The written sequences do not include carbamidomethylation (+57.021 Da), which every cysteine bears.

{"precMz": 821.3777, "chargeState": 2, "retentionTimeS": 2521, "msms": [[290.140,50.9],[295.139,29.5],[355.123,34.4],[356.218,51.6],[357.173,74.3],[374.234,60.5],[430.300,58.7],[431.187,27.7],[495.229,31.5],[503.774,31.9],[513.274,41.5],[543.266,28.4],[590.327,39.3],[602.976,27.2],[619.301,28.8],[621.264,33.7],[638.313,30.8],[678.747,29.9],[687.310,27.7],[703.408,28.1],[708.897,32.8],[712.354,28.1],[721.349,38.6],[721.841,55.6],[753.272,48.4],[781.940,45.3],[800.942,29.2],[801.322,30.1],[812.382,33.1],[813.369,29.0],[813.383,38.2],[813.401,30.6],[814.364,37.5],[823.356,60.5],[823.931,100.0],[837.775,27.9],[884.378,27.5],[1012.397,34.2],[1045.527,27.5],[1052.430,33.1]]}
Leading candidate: AEEGNHDWICGILK 90%
Molecular formula: C71H108N20O23S
Calculated monoisotopic mass: 1640.7617 Da
Mass error: -12.7 ppm
Share of listed intensity explained: 20%
Cleavages seen: 5 of 13
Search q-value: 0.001
Observed mass: 1640.741 Da
Order not fixed by the main ion series: A1-E2, E3-D7, G11-K14
Peak annotations: y(4) = 430.30 | y(5) = 590.33 | y(10)-H2O(2+) = 619.30 | y(6) = 703.41 | y(12)(2+) = 721.35 | b(7) = 753.27 | precursor-H2O(2+) = 812.38 | b(9) = 1052.43

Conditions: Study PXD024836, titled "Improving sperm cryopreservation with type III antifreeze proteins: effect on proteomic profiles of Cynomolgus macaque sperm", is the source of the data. Conditions of this sample: organism: Macaca fascicularis; material: sperm. Enzyme used for proteolysis: trypsin. Measurements were performed with timsTOF Pro as the instrument.